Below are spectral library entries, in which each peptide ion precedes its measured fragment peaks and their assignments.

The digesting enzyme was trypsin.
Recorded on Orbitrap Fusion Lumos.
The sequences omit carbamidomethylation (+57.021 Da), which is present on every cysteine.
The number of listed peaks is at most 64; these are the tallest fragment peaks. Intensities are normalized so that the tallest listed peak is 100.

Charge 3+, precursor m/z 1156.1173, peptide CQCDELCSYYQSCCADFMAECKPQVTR
```text
> m=129.102 h=4
> m=133.043 h=25 "a1+"
> m=136.075 h=17 "Imm-Y"
> m=161.037 h=5
> m=175.119 h=10 "y1+"
> m=178.064 h=35
> m=181.061 h=10
> m=198.087 h=6
> m=226.118 h=4 "int(PQ)"
> m=245.076 h=7 "int(DE)"
> m=248.069 h=6 "int(CS)"
> m=271.086 h=4 "b2-H2O+"
> m=272.070 h=13 "b2-NH3+"
> m=276.065 h=9 "int(CD)"
> m=276.166 h=11 "y2+"
> m=289.096 h=36 "b2+"
> m=289.132 h=6 "int(CK)"
> m=292.128 h=8 "int(YQ)"
> m=341.090 h=4
> m=347.101 h=9 "int(CAD)"
> m=358.161 h=4 "int(DEL)"
> m=375.234 h=7 "y3+"
> m=387.096 h=6 "int(CDE-H2O)"
> m=393.124 h=8 "int(CSY-H2O)"
> m=405.107 h=21 "int(CDE)"
> m=411.133 h=10 "int(CSY)"
> m=432.101 h=6 "b3-NH3+"
> m=449.126 h=14 "b3+"
> m=503.290 h=4 "y4+"
> m=507.131 h=6 "int(CCAD)"
> m=516.135 h=5
> m=518.193 h=9 "int(CDEL)"
> m=547.126 h=9 "b4-NH3+"
> m=564.153 h=9 "b4+"
> m=565.143 h=4
> m=583.317 h=5 "y5-NH3+"
> m=594.158 h=6
> m=600.345 h=100 "y5+"
> m=675.181 h=4 "b5-H2O+"
> m=676.170 h=7 "b5-NH3+"
> m=683.832 h=4 "y11++"
> m=693.194 h=11 "b5+"
> m=705.198 h=4
> m=722.216 h=4
> m=728.440 h=17 "y6+"
> m=778.282 h=3 "a6+"
> m=789.261 h=5
> m=806.278 h=7 "b6+"
> m=888.471 h=34 "y7+"
> m=999.504 h=6 "y8-H2O+"
> m=1017.515 h=29 "y8+"
> m=1036.442 h=3
> m=1088.550 h=51 "y9+"
> m=1219.592 h=33 "y10+"
> m=1366.658 h=34 "y11+"
> m=1481.687 h=22 "y12+"
> m=1552.722 h=12 "y13+"
> m=1712.747 h=11 "y14+"
> m=1872.789 h=11 "y15+"
> m=1959.815 h=24 "y16+"
> m=2069.852 h=6 "y17-H2O+"
> m=2250.939 h=7 "y18+"
> m=2501.046 h=4 "y20+"
> m=2661.064 h=8 "y21+"
```
Match probability: 0.99

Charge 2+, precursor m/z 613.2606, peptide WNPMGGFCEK
```text
> m=120.081 h=75 "Imm-F"
> m=129.102 h=30 "y1-H2O+"
> m=130.065 h=7
> m=130.086 h=8 "y1-NH3+"
> m=147.113 h=17 "y1+"
> m=153.102 h=5
> m=157.133 h=89
> m=159.091 h=34 "Imm-W"
> m=170.059 h=8
> m=185.128 h=36
> m=201.105 h=13
> m=207.112 h=15
> m=214.097 h=26
> m=226.118 h=7
> m=227.102 h=5
> m=233.165 h=7
> m=235.107 h=12
> m=244.129 h=7
> m=262.143 h=5
> m=276.155 h=5 "y2+"
> m=284.102 h=47 "b2-NH3+"
> m=287.176 h=5
> m=301.129 h=13 "b2+"
> m=304.129 h=7
> m=332.196 h=5
> m=349.172 h=17
> m=363.188 h=7
> m=373.172 h=9
> m=375.201 h=6
> m=391.185 h=7
> m=436.186 h=13 "y3+"
> m=462.264 h=5
> m=506.207 h=10
> m=579.261 h=11
> m=605.317 h=9
> m=607.257 h=28
> m=609.321 h=6
> m=637.296 h=5
> m=640.274 h=7 "y5+"
> m=692.341 h=5
> m=697.296 h=42 "y6+"
> m=720.340 h=16
> m=723.367 h=13
> m=765.391 h=6
> m=779.287 h=5
> m=789.360 h=14
> m=807.372 h=54
> m=828.335 h=25 "y7+"
> m=836.449 h=9
> m=848.398 h=8
> m=876.396 h=5
> m=877.395 h=5
> m=894.403 h=96
> m=904.386 h=5
> m=907.375 h=5 "y8-H2O+"
> m=925.388 h=100 "y8+"
> m=965.493 h=8
> m=983.518 h=16
> m=995.462 h=5
> m=1023.460 h=11
> m=1041.472 h=89
> m=1080.539 h=5
> m=1098.545 h=23
> m=1224.693 h=11
```
Match probability: 0.99

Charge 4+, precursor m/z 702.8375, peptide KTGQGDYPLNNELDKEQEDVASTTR
```text
> m=129.102 h=18
> m=136.076 h=13 "Imm-Y"
> m=175.119 h=8 "y1+"
> m=183.149 h=5
> m=187.107 h=4
> m=226.118 h=4
> m=229.093 h=5 "int(NN)"
> m=244.093 h=5 "int(NE)"
> m=244.128 h=5 "int(DK)"
> m=259.139 h=4 "y2-NH3+"
> m=325.187 h=6 "int(PLN)"
> m=341.108 h=4
> m=358.134 h=7 "int(NNE)"
> m=377.212 h=10 "y3+"
> m=415.687 h=4 "b8-NH3++"
> m=464.245 h=42 "y4+"
> m=535.282 h=77 "y5+"
> m=551.243 h=5
> m=569.268 h=5 "b6-H2O+"
> m=587.277 h=22 "b6+"
> m=630.273 h=5
> m=634.350 h=29 "y6+"
> m=681.323 h=4
> m=722.344 h=16 "a7+"
> m=732.327 h=14 "b7-H2O+"
> m=745.298 h=4
> m=746.375 h=15 "y13++"
> m=749.378 h=21 "y7+"
> m=750.342 h=100 "b7+"
> m=810.879 h=8 "y14++"
> m=811.392 h=6
> m=818.399 h=4
> m=847.391 h=15 "b8+"
> m=860.407 h=7 "y23+++"
> m=878.419 h=21 "y8+"
> m=960.473 h=27 "b9+"
> m=989.474 h=4
> m=1006.477 h=26 "y9+"
> m=1074.523 h=10 "b10+"
> m=1079.488 h=5 "b19-NH3++"
> m=1117.498 h=3 "y10-H2O+"
> m=1118.512 h=4
> m=1135.521 h=27 "y10+"
> m=1188.566 h=5 "b11+"
> m=1263.614 h=30 "y11+"
> m=1300.571 h=4 "b12-NH3+"
> m=1317.589 h=4 "b12+"
> m=1378.643 h=27 "y12+"
> m=1406.682 h=5
> m=1473.709 h=5 "y13-H2O+"
> m=1492.729 h=21
> m=1602.749 h=8 "y14-H2O+"
> m=1717.774 h=5 "y15-NH3+"
> m=1734.806 h=22 "y15+"
> m=1802.830 h=7
> m=1813.820 h=4
> m=1831.829 h=26 "y16-NH3+"
> m=1848.852 h=42 "y16+"
> m=1859.802 h=4
> m=1930.898 h=4 "b17+"
> m=1944.908 h=5 "y17-NH3+"
> m=1961.934 h=9 "y17+"
> m=2158.938 h=6
> m=2174.977 h=27 "b19+"
```
Match probability: 0.99

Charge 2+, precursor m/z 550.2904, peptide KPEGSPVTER
```text
> m=101.107 h=2 "a1+"
> m=129.102 h=7
> m=165.138 h=1
> m=175.119 h=7 "y1+"
> m=199.107 h=4 "int(PE-CO)"
> m=208.144 h=1 "b2-H2O+"
> m=209.128 h=3 "b2-NH3+"
> m=226.155 h=7 "b2+"
> m=227.102 h=4 "int(PE)"
> m=284.124 h=2 "int(PEG)"
> m=337.185 h=5 "b3-H2O+"
> m=355.197 h=2 "b3+"
> m=371.155 h=3 "int(PEGS)"
> m=405.212 h=2 "y3+"
> m=418.203 h=2
> m=499.249 h=2 "b5+"
> m=541.284 h=11 "p-H2O++"
> m=556.269 h=1
> m=584.305 h=1 "y5-NH3+"
> m=601.329 h=13 "y5+"
> m=627.300 h=1
> m=688.360 h=4 "y6+"
> m=695.367 h=1 "b7+"
> m=745.382 h=29 "y7+"
> m=856.411 h=3 "y8-H2O+"
> m=874.423 h=31 "y8+"
> m=925.465 h=2 "b9+"
> m=953.466 h=6 "y9-H2O+"
> m=954.450 h=2 "y9-NH3+"
> m=971.476 h=100 "y9+"
> m=1064.534 h=2
> m=1082.551 h=21
> m=1099.573 h=77 "p+"
```
Match probability: 0.99

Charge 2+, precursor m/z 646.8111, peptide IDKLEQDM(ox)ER
```text
> m=129.102 h=100
> m=136.075 h=4
> m=147.112 h=6
> m=175.119 h=13 "y1+"
> m=183.112 h=3
> m=197.164 h=4
> m=201.124 h=7 "a2+"
> m=209.092 h=3
> m=226.118 h=30
> m=226.140 h=2
> m=229.119 h=9 "b2+"
> m=242.185 h=4 "int(KL)"
> m=244.129 h=34 "int(DK)"
> m=270.181 h=2
> m=272.161 h=3
> m=304.162 h=5 "y2+"
> m=339.203 h=14 "b3-H2O+"
> m=357.214 h=17 "b3+"
> m=367.195 h=3
> m=371.230 h=3 "int(KLE)"
> m=385.208 h=4
> m=387.139 h=3
> m=387.199 h=13 "y3-CH4SO+"
> m=429.219 h=3
> m=442.303 h=4 "a4+"
> m=451.197 h=13 "y3+"
> m=452.286 h=19 "b4-H2O+"
> m=468.244 h=3
> m=470.295 h=35 "b4+"
> m=486.257 h=3 "int(DKLE)"
> m=502.220 h=7
> m=518.305 h=8
> m=523.752 h=3 "y8-H2O++"
> m=539.208 h=4
> m=549.267 h=3
> m=549.759 h=3
> m=566.221 h=14 "y4+"
> m=599.337 h=6 "b5+"
> m=613.260 h=3
> m=628.309 h=11
> m=629.382 h=3
> m=630.282 h=26 "y5-CH4SO+"
> m=677.258 h=5 "y5-NH3+"
> m=694.280 h=37 "y5+"
> m=741.313 h=8
> m=759.325 h=82 "y6-CH4SO+"
> m=805.312 h=12 "y6-H2O+"
> m=823.322 h=99 "y6+"
> m=842.423 h=2 "b7+"
> m=872.408 h=87 "y7-CH4SO+"
> m=936.407 h=82 "y7+"
> m=983.479 h=8
> m=1000.503 h=47 "y8-CH4SO+"
> m=1047.478 h=8 "y8-NH3+"
> m=1064.501 h=73 "y8+"
> m=1102.516 h=2
> m=1115.529 h=22 "y9-CH4SO+"
> m=1115.537 h=9
> m=1161.506 h=8 "y9-H2O+"
> m=1179.531 h=49 "y9+"
> m=1180.519 h=4
> m=1210.605 h=9
> m=1228.613 h=39
> m=1274.601 h=10
```
Match probability: 0.99